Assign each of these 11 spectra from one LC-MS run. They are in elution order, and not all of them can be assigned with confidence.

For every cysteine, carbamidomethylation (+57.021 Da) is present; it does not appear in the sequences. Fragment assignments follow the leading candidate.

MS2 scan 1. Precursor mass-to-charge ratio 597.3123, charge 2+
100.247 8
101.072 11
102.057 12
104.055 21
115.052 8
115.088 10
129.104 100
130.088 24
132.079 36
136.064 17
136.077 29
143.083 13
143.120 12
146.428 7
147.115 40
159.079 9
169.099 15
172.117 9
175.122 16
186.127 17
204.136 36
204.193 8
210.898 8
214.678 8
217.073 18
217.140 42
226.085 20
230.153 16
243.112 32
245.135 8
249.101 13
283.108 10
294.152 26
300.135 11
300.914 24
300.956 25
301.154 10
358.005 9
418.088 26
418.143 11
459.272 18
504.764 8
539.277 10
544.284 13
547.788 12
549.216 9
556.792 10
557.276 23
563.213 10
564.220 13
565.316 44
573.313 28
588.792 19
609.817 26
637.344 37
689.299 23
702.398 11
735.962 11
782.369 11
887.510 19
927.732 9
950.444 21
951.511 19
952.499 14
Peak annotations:
- y1 +K, 147.115
- y2 +M[Oxidation], 294.152
- y5 +PFV, 637.344
- y8 +GKE, 951.511
- b2 +NQ, 243.112
- b3 +G, 300.135
- b5 +KE, 557.276
- y1-H2O, 129.104
- y1-NH3, 130.088
- y2-CH4SO, 230.153
- y8-CH4SO, 887.510
- b2-NH3, 226.085
- b3-NH3, 283.108
- prec-NH3^2, 588.792
- imm. Q, 101.072
- imm. E, 102.057
- imm. M, 104.055
Candidate: NQGKEPFVM[Oxidation]K (99%)
Precursor error: +15.9 ppm

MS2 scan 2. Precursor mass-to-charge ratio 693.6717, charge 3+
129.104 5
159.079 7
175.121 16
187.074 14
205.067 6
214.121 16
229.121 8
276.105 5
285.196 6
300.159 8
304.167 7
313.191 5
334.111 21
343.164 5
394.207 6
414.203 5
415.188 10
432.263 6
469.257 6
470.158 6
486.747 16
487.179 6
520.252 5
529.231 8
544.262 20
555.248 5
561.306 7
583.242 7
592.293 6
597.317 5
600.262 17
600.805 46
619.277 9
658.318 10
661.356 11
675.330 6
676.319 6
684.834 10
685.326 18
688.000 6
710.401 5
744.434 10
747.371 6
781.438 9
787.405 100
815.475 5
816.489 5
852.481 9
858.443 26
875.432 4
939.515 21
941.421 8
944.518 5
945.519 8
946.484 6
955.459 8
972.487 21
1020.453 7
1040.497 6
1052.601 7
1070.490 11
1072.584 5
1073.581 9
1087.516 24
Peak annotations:
- y1 +R, 175.121
- y5, 619.277
- y6 +K, 747.371
- y7 +Q, 875.432
- b2 +AS, 159.079
- b10, 1020.453
- prec-NH3^3, 688.000
Candidate: ASAEGERDGFIAQKEEADR (90%)
Precursor error: +12.9 ppm
Likely interfering peptide: GEM[Oxidation]ISAAIQHQGK, charge 2, m/z 693.36; its peaks: b2 187.074, b3 334.111, y4 469.257, y5 597.317, y6 710.401, y7 781.438, y8 852.481, y9 939.515, y10 1052.601

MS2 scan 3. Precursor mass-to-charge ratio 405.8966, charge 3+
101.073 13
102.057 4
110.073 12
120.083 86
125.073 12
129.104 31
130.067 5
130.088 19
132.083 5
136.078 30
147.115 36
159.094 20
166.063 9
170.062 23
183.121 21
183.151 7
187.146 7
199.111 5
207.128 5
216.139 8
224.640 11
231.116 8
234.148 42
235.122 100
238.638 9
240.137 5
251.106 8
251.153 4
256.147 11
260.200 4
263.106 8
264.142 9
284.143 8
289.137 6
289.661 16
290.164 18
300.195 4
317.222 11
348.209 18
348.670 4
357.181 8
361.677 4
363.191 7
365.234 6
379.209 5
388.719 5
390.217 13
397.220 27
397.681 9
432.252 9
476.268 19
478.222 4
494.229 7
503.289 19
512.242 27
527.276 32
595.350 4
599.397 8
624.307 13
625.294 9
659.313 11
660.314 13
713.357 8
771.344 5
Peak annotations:
- y1 +K, 147.115
- y2 +L, 260.200
- y3 +G, 317.222
- y4 +D, 432.252
- y5 +A, 503.289
- y1-H2O, 129.104
- y1-NH3, 130.088
- y3-NH3, 300.195
- b2-NH3, 240.137
- b2-H2O^2, 120.083
- a1, 101.073
- imm. E, 102.057
Candidate: QKVDELADGLK (90%)
Precursor error: +14.2 ppm

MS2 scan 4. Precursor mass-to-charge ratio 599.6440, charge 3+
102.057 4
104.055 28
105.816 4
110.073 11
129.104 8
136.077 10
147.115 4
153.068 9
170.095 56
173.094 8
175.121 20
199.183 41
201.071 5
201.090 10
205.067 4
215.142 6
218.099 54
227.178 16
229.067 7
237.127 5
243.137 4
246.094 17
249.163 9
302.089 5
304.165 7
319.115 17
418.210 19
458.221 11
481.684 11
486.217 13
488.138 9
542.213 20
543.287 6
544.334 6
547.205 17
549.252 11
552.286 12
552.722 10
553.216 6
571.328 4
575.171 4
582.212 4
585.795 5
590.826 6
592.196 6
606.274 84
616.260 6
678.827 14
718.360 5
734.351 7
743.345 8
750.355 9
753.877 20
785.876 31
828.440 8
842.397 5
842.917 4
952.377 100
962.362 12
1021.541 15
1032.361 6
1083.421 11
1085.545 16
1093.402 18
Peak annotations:
- y1 +R, 175.121
- y9, 1085.545
- y13^2, 750.355
- y14^2 +A, 785.876
- b2 +LL, 227.178
- y9-CH4SO, 1021.541
- y13-CH4SO^2, 718.360
- y14-CH4SO^2, 753.877
- a2, 199.183
- imm. E, 102.057
- imm. M, 104.055
- imm. H, 110.073
- imm. Y, 136.077
Candidate: LLAGYGHPEM[Oxidation]GHMLVR (55%); LLAGYGHPEMGHM[Oxidation]LVR (35%)
The peaks do not settle the modification site.

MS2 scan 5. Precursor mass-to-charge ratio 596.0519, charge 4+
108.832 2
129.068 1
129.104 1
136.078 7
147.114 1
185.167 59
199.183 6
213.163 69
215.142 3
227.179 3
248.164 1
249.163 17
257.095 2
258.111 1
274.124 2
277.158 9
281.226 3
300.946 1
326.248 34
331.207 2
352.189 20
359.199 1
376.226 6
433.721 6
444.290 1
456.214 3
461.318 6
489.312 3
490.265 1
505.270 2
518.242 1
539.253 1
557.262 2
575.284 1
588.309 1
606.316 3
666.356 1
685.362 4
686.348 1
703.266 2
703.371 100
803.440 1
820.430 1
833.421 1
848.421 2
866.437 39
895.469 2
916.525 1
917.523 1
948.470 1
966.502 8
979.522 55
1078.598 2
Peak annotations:
- y7, 833.421
- y9^2 +SD, 518.242
- a2, 215.142
Candidate: EIGTDKVTLEM[Oxidation]LSDDTENAKR (60%)

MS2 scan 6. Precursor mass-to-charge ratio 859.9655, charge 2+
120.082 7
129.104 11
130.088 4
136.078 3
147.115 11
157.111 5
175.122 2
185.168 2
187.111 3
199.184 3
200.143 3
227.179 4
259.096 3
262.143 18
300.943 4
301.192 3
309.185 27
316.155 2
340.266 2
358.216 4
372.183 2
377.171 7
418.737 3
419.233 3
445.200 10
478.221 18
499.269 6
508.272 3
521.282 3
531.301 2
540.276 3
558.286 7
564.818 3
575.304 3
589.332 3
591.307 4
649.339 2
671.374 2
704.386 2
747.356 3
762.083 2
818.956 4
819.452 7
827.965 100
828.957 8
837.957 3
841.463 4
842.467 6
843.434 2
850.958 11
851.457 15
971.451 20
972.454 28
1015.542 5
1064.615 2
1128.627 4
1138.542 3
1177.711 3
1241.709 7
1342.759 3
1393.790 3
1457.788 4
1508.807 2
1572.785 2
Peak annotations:
- y1 +K, 147.115
- y2 +D, 262.143
- y3 +D, 377.171
- y4 +T, 478.221
- y5 +I, 591.307
- y6 +L, 704.386
- b9, 1015.542
- b9^2, 508.272
- b10 +L, 1128.627
- b10^2, 564.818
- b11 +I, 1241.709
- b12 +T, 1342.759
- b13 +D, 1457.788
- y1-H2O, 129.104
- y1-NH3, 130.088
- b9-H2O^2, 499.269
- b11-CH4SO, 1177.711
- b13-CH4SO, 1393.790
- b14-CH4SO, 1508.807
- prec-CH4SO^2, 827.965
- prec-H2O^2, 850.958
- prec-NH3^2, 851.457
- int ITDD, 445.200
Candidate: RPVITEATM[Oxidation]LITDDK (90%)
Precursor error: +14.2 ppm

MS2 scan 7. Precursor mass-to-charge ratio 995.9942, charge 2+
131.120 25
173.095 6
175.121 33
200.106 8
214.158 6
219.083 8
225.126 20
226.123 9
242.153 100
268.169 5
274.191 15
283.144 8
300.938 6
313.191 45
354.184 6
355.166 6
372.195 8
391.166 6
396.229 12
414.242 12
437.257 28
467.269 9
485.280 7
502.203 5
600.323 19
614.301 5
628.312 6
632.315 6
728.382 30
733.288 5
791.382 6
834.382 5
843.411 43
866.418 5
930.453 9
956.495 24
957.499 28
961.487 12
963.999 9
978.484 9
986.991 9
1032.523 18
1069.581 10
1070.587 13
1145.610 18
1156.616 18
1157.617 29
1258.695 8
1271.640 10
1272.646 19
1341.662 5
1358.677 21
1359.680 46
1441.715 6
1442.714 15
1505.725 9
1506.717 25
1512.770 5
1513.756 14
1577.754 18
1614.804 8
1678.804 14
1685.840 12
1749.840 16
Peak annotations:
- y1 +R, 175.121
- y2 +V, 274.191
- y3 +Y, 437.257
- y4 +Y, 600.323
- y5 +Q, 728.382
- y6 +D, 843.411
- y7 +I, 956.495
- y8 +L, 1069.581
- y9 +S, 1156.616
- y10 +D, 1271.640
- y11 +S, 1358.677
- y12 +M[Oxidation], 1505.725
- b2 +IQ, 242.153
- b3 +A, 313.191
- b4 +T, 414.242
- b5 +A, 485.280
- b6 +M[Oxidation], 632.315
- b8 +SD, 834.382
- y11-NH3, 1341.662
- y12-CH4SO, 1441.715
- b2-NH3, 225.126
- b4-H2O, 396.229
- b5-H2O, 467.269
- b6-H2O, 614.301
- a2, 214.158
- prec-NH3^2, 986.991
- int AT, 173.095
- int QA, 200.106
- int AM[Oxidation], 219.083
- int QATA, 372.195
- int ATAM[Oxidation], 391.166
- y7 isotope, 957.499
- y8 isotope, 1070.587
- y9 isotope, 1157.617
- y10 isotope, 1272.646
- y11 isotope, 1359.680
- y12-CH4SO isotope, 1442.714
- y12 isotope, 1506.717
Candidate: IQATAM[Oxidation]SDSLIDQYYVR isolated at M+1 (90%)

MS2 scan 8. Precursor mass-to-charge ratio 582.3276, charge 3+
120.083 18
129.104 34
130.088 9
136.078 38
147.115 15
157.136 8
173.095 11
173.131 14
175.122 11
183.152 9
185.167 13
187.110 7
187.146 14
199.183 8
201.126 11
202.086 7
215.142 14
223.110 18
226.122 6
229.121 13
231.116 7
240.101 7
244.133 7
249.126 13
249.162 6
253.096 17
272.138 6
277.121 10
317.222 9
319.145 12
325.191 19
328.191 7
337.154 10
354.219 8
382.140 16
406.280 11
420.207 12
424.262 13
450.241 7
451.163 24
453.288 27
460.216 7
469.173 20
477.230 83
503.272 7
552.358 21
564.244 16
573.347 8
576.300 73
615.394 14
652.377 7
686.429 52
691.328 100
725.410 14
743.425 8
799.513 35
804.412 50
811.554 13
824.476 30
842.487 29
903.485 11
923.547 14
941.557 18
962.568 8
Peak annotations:
- y1 +R, 175.122
- y3 +MN, 420.207
- y4 +G, 477.230
- y5 +V, 576.300
- y6 +D, 691.328
- y7 +I, 804.412
- y8 +V, 903.485
- b2 +EF, 277.121
- b7, 743.425
- b8 +V, 842.487
- b9 +V, 941.557
- y2-NH3, 272.138
- b7-H2O, 725.410
- b8-H2O, 824.476
- b9-H2O, 923.547
- a2, 249.126
- int ID-CO, 201.126
- int PGA, 226.122
- int ID, 229.121
- int PGAV, 325.191
- int VID, 328.191
- int KPGA, 354.219
- int PGAVV, 424.262
- imm. F, 120.083
Candidate: EFIKPGAVVIDVGMNR (99%)
Precursor error: +15.3 ppm

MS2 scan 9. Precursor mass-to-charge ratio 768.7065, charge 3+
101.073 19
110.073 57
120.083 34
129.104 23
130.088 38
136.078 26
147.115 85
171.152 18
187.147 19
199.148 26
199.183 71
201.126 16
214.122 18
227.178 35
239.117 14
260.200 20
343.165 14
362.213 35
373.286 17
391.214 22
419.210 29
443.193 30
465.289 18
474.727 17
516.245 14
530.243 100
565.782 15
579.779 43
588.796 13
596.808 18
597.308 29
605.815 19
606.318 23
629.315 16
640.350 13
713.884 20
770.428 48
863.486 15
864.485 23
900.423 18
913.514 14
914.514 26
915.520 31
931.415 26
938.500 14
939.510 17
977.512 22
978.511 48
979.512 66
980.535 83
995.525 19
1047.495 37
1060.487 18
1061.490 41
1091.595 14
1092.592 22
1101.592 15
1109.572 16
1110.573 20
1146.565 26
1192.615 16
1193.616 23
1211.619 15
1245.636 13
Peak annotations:
- y1 +K, 147.115
- y8, 900.423
- y9 +F, 1047.495
- y10 +V, 1146.565
- y11 +V, 1245.636
- b4, 419.210
- b8, 931.415
- b9^2 +Q, 530.243
- b10^2 +V, 579.779
- b11^2 +V, 629.315
- y1-H2O, 129.104
- y1-NH3, 130.088
- a4, 391.214
- imm. Q, 101.073
- imm. H, 110.073
- imm. F, 120.083
- imm. Y, 136.078
Candidate: [Gln->pyro-Glu]-QGIHPDYHQVVFMDTTTGFK (90%)
Precursor error: +12.8 ppm

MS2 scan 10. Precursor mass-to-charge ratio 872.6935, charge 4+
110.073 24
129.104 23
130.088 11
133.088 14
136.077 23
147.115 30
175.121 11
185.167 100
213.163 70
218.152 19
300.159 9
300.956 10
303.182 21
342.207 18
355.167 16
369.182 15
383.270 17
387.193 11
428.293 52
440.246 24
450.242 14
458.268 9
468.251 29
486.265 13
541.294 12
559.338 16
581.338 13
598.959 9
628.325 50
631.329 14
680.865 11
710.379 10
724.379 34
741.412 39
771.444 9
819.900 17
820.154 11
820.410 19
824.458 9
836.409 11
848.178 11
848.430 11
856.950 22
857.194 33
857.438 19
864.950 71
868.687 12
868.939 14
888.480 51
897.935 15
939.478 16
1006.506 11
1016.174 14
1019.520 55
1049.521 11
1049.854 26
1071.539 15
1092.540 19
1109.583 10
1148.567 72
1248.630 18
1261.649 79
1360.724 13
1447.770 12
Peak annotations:
- y1 +K, 147.115
- y2 +A, 218.152
- y4 +PL, 428.293
- y5 +M, 559.338
- y7 +QH, 824.458
- y8 +D, 939.478
- y10 +GL, 1109.583
- y16^2, 897.935
- y16^3, 598.959
- y27^3, 1049.521
- y28^3 +E, 1092.540
- b2 +VL, 213.163
- b3 +E, 342.207
- y1-H2O, 129.104
- y1-NH3, 130.088
- y15-H2O^2, 820.410
- a2, 185.167
- int EKID, 486.265
- imm. H, 110.073
- imm. Y, 136.077
- y27^3 isotope, 1049.854
Candidate: VLETFDQEKIDYIVHQMAM[Oxidation]AGLDQHMPLAK (60%); VLETFDQEKIDYIVHQM[Oxidation]AMAGLDQHMPLAK (30%)
The peaks do not settle the modification site.

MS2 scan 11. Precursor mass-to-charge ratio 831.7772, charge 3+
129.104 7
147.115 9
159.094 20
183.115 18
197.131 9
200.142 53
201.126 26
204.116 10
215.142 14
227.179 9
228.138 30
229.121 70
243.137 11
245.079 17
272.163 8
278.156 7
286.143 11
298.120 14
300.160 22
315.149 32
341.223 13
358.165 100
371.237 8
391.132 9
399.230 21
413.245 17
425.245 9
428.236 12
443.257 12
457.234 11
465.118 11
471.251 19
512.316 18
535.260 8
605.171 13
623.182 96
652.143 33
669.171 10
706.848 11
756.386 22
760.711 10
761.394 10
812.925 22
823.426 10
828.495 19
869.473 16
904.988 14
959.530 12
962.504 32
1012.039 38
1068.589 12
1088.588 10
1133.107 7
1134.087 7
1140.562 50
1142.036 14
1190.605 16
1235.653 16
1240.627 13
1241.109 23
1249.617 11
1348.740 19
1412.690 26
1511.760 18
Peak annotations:
- y1 +K, 147.115
- y2 +M, 278.156
- y4 +EQ, 535.260
- y10, 1249.617
- y11 +Y, 1412.690
- y11^2, 706.848
- y12 +V, 1511.760
- y13^2 +I, 812.925
- y15^2 +AL, 904.988
- y16^2 +D, 962.504
- y17^2 +V, 1012.039
- y18^2 +I, 1068.589
- y19^2 +E, 1133.107
- b2 +LD, 229.121
- b3 +E, 358.165
- b4 +I, 471.251
- b7 +VDA, 756.386
- b8 +L, 869.473
- y1-H2O, 129.104
- a2, 201.126
- a4, 443.257
- int VDA, 286.143
- int DAL, 300.160
- int EKL, 371.237
- int IVDA, 399.230
- int DALI, 413.245
- int DEIV, 457.234
Candidate: LDEIVDALIVYDQTEKLEQMK (99%)
Precursor error: +15.1 ppm
Likely interfering peptide: WQLFEMPAETVIAK, charge 2, m/z 831.94; its peaks: b2 315.149, b3 428.236, y8 828.495, y9 959.530, y11 1235.653, y12 1348.740

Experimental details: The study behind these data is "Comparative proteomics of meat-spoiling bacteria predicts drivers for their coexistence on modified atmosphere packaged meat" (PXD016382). Sample conditions: material: bacterial cells; medium: meat simulation medium; time: exponential growth phase. The digest was prepared with trypsin. Acquired on Q Exactive HF-X with HCD.